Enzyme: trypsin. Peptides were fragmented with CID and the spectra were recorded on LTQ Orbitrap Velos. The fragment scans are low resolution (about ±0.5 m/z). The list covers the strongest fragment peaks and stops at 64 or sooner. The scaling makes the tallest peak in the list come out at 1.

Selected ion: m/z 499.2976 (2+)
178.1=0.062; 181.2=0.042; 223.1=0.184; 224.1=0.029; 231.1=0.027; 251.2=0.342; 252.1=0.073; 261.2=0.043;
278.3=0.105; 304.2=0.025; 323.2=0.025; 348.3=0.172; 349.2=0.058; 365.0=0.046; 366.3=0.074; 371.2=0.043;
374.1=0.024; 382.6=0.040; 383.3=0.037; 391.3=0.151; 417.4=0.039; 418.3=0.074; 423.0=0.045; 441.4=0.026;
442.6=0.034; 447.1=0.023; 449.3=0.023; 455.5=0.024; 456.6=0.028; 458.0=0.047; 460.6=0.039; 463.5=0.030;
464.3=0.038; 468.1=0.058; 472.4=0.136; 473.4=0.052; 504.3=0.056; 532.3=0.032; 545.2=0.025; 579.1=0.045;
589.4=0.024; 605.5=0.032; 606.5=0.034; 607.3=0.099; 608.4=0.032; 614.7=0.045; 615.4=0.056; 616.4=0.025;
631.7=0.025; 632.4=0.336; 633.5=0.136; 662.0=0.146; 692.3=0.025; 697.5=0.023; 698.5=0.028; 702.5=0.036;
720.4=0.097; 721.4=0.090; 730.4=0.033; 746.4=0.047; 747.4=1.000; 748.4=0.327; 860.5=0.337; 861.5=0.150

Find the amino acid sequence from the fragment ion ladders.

Since the precursor at m/z 499.2976 has charge 2+, its neutral mass is 996.581 Da.

y ions in order from the C-terminus, measured from water plus a proton (19.018):
y? 181.2: +162.2 = an unread stretch
y? 278.3: +97.1 = P
y? 391.3: +113.0 = L/I
y? 504.3: +113.0 = L/I
y? 632.4: +128.1 = K/Q
y? 747.4: +115.0 = D
y? 860.5: +113.1 = L/I
MH+ - last y ion: 137.1 = H

Reading the b ions from the N-terminus, with a proton (1.007) as the start:
b2 251.2: +250.2 = a gap (could be H + L/I, or S + Y, in either order)
b3 366.3: +115.1 = D
b5 607.3: +241.0 = a gap (could be K/Q + L/I, in either order)
b6 720.4: +113.1 = L/I
The last b ion falls 259.2 short of MH+ minus water, which corresponds to a gap (could be C(+57.02) + V, or K/Q + M, in either order)

Partial sequence: HLD(K/Q)LLP[162.2 Da]. Read L as L or I.

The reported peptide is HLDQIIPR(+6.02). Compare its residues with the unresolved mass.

R(+6.02) weighs 162.121, for the gap of 162.2.
Its calculated mass is 996.581 Da, and the precursor gives 996.581.

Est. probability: 0.99
Ion assignments: y6 (747.4), b2 (251.2), y7 (860.5), y5 (632.4), y6 iso1 (748.4), a2 (223.1), b3-H2O (348.3), y3 (391.3), y7 iso1 (861.5), y5 iso1 (633.5), y2 (278.3), b5 (607.3), b6 (720.4), b3 (366.3), y4 (504.3), y5-NH3 (615.4), y2-NH3 (261.2), y1 (181.2), y6-NH3 (730.4), b5 iso1 (608.4), y5-NH3 iso1 (616.4), b5-H2O (589.4)